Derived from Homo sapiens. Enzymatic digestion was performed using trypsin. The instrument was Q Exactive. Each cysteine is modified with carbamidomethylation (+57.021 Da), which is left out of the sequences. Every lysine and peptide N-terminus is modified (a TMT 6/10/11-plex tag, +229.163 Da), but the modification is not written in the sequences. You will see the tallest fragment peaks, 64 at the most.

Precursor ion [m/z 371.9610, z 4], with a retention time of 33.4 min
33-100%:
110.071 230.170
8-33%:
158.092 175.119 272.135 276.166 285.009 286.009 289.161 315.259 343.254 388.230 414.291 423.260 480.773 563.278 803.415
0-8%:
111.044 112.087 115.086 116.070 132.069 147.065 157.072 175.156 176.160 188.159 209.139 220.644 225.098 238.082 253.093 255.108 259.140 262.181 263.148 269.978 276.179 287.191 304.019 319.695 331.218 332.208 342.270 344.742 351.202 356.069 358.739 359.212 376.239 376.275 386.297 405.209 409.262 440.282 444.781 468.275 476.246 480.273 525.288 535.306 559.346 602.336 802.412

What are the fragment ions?
175.119 y1 +R | 289.161 y2 +N | 388.230 y3 +V | 525.288 y4 +H | 263.148 y4(2+) | 359.212 b1 +E | 358.739 b2(2+) +K | 423.260 b3(2+) +E | 480.773 b4(2+) +D | 158.092 y1-NH3 | 272.135 y2-NH3 | 331.218 a1 | 225.098 int(DH-CO) | 253.093 int(DH) | 602.336 int(KED) | 110.071 imm(H) | 112.087 imm(R-NH3) | 230.170 cleaved tag

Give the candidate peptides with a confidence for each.
EKEDHVNR
Est. probability: 99%
Other contenders: none in contention

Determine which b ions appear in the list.
b1, b2, b3 and b4.